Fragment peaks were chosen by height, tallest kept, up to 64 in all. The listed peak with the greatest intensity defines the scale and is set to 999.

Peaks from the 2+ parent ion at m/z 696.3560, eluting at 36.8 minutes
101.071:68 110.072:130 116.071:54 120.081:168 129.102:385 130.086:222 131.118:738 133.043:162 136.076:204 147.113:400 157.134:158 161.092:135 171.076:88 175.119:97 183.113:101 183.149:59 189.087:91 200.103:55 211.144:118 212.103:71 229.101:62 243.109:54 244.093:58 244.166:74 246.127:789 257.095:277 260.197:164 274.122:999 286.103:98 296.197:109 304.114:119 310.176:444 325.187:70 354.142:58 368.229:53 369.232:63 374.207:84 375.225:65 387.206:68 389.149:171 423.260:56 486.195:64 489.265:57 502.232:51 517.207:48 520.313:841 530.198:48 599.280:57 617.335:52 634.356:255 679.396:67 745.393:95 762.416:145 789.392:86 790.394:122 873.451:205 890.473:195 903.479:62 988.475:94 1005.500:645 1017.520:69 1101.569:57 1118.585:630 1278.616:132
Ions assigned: y1 147.11 | y2 310.18 | y3 423.26 | y4 520.31 | y5 634.36 | y6 762.42 | y7 890.47 | y8 1005.50 | y9 1118.59 | y10 1278.62 | b2 274.12 | b3 387.21 | b4 502.23 | y1-18 129.10 | y1-17 130.09 | y5-17 617.34 | y6-17 745.39 | y7-17 873.45 | y8-17 988.48 | a2 246.13 | int(PL-28) 183.15 | int(PL) 211.14 | int(NP) 212.10 | int(QN) 243.11 | int(DQ) 244.09 | int(NPL) 325.19 | int(PLY) 374.21 | int(C[Carbamidomethyl]LD) 389.15 | int(DQQN) 486.20 | int(C[Carbamidomethyl]LDQ) 517.21 | immonium Q 101.07 | immonium C(cam) 133.04 | immonium Y 136.08
Proposed peptide: IC[Carbamidomethyl]LDQQNPLYK (confidence 99%)
Modifications: carbamidomethylation on C2; Calculated monoisotopic mass: 1390.6915 Da; Error: +4.3 ppm; Residues the ladder does not order: none

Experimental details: Proteolytic enzyme: trypsin. The instrument was Q Exactive HF-X.